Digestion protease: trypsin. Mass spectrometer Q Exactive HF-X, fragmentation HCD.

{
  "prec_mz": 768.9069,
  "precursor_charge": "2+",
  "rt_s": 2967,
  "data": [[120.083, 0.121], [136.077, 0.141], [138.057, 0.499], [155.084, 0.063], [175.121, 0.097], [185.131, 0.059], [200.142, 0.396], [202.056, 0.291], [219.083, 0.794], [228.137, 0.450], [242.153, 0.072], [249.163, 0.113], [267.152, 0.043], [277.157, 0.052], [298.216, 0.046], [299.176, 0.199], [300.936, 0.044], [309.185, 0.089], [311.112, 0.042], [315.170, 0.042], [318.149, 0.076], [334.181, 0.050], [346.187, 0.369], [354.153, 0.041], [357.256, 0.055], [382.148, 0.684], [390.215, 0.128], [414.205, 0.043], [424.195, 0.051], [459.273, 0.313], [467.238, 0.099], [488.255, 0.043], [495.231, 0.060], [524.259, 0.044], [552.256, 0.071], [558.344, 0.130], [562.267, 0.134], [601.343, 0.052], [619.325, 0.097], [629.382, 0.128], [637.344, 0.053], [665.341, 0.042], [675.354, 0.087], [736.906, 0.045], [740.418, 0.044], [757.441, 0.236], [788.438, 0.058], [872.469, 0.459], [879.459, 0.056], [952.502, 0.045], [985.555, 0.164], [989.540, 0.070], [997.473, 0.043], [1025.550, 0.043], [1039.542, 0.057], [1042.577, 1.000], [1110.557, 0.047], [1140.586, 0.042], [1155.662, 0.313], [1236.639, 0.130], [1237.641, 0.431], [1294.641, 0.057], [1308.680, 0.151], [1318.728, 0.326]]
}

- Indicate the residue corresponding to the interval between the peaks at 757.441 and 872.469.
  It works out to 115.028, which fits aspartate (D) (residue mass 115.027).

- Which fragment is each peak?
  {"175.121": "y1", "346.187": "y3", "459.273": "y4", "558.344": "y5", "629.382": "y6", "757.441": "y7", "872.469": "y8", "985.555": "y9", "1042.577": "y10", "1155.662": "y11", "1318.728": "y12", "219.083": "b2", "382.148": "b3", "495.231": "b4", "552.256": "b5", "665.341": "b6", "740.418": "y7-NH3", "1025.550": "y10-NH3", "155.084": "b2-CH4SO", "318.149": "b3-CH4SO", "488.255": "b5-CH4SO", "601.343": "b6-CH4SO", "354.153": "a3", "467.238": "a4", "524.259": "a5", "637.344": "a6", "736.906": "prec-CH4SO++", "249.163": "internal YL-CO", "277.157": "internal YL", "299.176": "internal QAV", "311.112": "internal M(+15.99)Y", "334.181": "internal YLG", "414.205": "internal GIDQ", "424.195": "internal M(+15.99)YL", "136.077": "immonium Y"}

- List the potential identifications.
  1. AM(+15.99)YLGIDQAVIGNR, 0.99

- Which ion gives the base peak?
  m/z 1042.577 corresponds to y10, i.e. the last 10 residues (GIDQAVIGNR), charge 1+.

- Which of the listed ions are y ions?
  y1, y3, y4, y5, y6, y7, y8, y9, y10, y11 and y12.

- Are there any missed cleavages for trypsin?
  The peptide contains none.